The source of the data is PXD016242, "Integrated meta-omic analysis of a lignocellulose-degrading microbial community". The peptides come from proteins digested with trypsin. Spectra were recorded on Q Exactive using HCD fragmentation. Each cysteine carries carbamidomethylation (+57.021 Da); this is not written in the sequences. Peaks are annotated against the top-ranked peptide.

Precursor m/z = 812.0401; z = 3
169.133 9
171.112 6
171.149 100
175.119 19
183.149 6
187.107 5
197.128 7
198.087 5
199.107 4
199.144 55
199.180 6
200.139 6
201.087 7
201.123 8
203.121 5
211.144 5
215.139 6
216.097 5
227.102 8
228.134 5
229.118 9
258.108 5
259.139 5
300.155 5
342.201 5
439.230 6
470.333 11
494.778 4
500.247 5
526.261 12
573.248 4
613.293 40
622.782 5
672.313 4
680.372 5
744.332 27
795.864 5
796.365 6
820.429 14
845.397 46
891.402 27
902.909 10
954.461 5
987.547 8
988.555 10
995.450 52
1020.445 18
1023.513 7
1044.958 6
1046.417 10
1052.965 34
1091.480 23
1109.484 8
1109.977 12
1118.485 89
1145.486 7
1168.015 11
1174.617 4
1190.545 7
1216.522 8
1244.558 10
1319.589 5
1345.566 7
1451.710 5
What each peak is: y1 = 175.119 | y3 = 439.230 | y4 = 526.261 | y5 = 613.293 | y6 = 744.332 | y7 = 891.402 | y8 = 1020.445 | y9 = 1091.480 | y10 = 1190.545 | y11 = 1319.589 | y13 2+ = 795.864 | y14 2+ = 845.397 | y15 2+ = 902.909 | y17 2+ = 995.450 | y18 2+ = 1052.965 | y19 2+ = 1118.485 | y20 2+ = 1168.015 | b2 = 199.144 | b11 = 1244.558 | b11 2+ = 622.782 | b12 2+ = 672.313 | y2-NH3 = 259.139 | y19-H2O 2+ = 1109.484 | y19-NH3 2+ = 1109.977 | a2 = 171.149 | int. VA = 171.112 | int. AE = 201.087 | int. EV-CO = 201.123 | int. EV = 229.118 | int. EVA = 300.155 | int. VRDE = 500.247 | y13 2+ 13C = 796.365
Plausible peptides:
#1 VVMDGQDVRDEVAEFMSSYTR (confident)
Modified residues: none; Molecular formula: C102H160N28O37S2; Calculated mass: 2433.0941 Da; Share of listed intensity explained: 77%; Backbone bonds with an ion: 17 of 20; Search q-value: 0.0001; Organism: Methanothermobacter thermautotrophicus; Measured neutral mass: 2433.098 Da